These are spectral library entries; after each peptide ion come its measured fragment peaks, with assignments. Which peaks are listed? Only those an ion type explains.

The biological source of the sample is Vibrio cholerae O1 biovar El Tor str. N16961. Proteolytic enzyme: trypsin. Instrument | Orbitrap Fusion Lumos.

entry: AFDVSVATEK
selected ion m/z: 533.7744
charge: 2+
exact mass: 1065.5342
#ProductMz	height %	assignment
120.08	45	F immonium
129.10	3	y1-H2O
147.11	4	y1
187.11	8	internal VS
191.12	87	a2
219.11	25	b2
235.11	2	internal FD-CO
258.15	5	y2-H2O
263.10	12	internal FD
276.16	5	y2
284.12	3	internal DVS-H2O
302.14	3	internal DVS
334.14	38	b3
359.19	3	y3-H2O
377.20	14	y3
430.23	4	y4-H2O
448.24	15	y4
547.31	11	y5
616.33	3	y6-H2O
634.34	55	y6
733.41	31	y7
830.42	7	y8-H2O
848.44	100	y8
995.51	4	y9
Probability correct: 0.99

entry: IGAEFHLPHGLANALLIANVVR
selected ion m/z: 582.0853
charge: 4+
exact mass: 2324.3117
#ProductMz	height %	assignment
120.08	8	F immonium
157.13	4	internal LA-CO
175.12	11	y1
185.13	4	internal LA
186.09	4	internal AN
199.18	10	internal LL-CO
227.18	4	internal LL
274.19	6	y2
373.25	6	y3
487.30	31	y4
530.28	7	b10++
558.34	72	y5
586.82	9	b11++
622.33	10	b12++
671.42	55	y6
679.36	51	b13++
714.87	100	b14++
771.42	36	b15++
771.92	38	b15++ M+1
784.50	38	y7
827.96	14	b16++
1002.51	4	b9
Probability correct: 0.98

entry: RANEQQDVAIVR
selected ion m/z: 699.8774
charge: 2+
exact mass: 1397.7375
#ProductMz	height %	assignment
112.09	4	R-NH3 immonium
157.11	5	y1-H2O
158.09	4	y1-NH3
175.12	45	y1
257.16	13	y2-NH3
471.23	11	b4
557.38	51	y5
690.86	9	precursor-H2O++
691.36	100	precursor-NH3++
727.34	5	b6
825.34	6	b7-NH3
842.37	52	b7
928.52	12	y8
941.45	9	b8
1012.48	18	b9
1125.57	18	b10
1171.59	5	y10
1224.65	20	b11
1225.62	10	y11-NH3
1242.64	10	y11
Probability correct: 0.99